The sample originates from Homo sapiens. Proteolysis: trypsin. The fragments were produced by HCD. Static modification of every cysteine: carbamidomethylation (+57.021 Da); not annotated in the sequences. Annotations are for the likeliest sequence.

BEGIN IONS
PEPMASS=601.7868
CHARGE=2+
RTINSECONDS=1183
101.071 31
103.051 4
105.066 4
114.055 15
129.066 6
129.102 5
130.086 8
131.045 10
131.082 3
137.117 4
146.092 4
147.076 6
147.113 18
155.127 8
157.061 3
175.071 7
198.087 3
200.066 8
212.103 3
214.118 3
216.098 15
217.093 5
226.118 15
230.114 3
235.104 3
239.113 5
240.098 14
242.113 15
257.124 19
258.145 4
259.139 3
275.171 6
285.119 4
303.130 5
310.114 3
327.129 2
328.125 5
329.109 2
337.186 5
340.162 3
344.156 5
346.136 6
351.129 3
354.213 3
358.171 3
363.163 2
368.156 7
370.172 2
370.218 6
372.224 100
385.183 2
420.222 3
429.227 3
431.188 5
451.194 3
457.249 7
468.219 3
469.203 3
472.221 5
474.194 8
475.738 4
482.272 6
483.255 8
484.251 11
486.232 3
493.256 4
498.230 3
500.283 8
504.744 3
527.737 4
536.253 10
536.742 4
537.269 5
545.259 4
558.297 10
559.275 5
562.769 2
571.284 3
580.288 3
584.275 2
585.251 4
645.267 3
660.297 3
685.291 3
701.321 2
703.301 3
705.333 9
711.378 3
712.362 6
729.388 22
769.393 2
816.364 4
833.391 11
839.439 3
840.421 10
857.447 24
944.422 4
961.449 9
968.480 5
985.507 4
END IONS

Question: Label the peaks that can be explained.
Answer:
101.071 immonium Q
103.051 a1
129.102 y1-H2O
130.086 y1-NH3
131.045 b1
147.113 y1
198.087 int SQ-H2O
200.066 b2-H2O
212.103 int QT-H2O
216.098 int SQ
226.118 int QP
230.114 int QT
257.124 int QQ
258.145 y2-NH3
275.171 y2
328.125 b3-H2O
329.109 b3-NH3
340.162 int QQT-H2O
344.156 int SQQ
346.136 b3
354.213 y3-H2O
358.171 int QQT
372.224 y3
385.183 int QQQ
420.222 y7-H2O^2+
429.227 y7^2+
474.194 b4
482.272 y4-H2O
483.255 y4-NH3
484.251 y8-H2O^2+
486.232 int QQQT
493.256 y8^2+
500.283 y4
685.291 b6-H2O
703.301 b6
711.378 y6-H2O
712.362 y6-NH3
729.388 y6
839.439 y7-H2O
840.421 y7-NH3
857.447 y7
968.480 y8-NH3
985.507 y8

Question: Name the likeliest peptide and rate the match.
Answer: [+43.0058]-SSQQQTQPQK
Confidence: strong, 90%
Alternative assignments: none found

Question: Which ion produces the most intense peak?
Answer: Ion y3 is the peak at m/z 372.224: the last 3 residues (PQK), charge 1+.

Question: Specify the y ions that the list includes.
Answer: y1, y2, y3, y4, y6, y7 and y8.

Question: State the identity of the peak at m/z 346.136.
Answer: m/z: 346.136 | Ion: b3 | Description: the first 3 residues (SSQ), charge 1+

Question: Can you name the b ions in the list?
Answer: b1, b3, b4 and b6.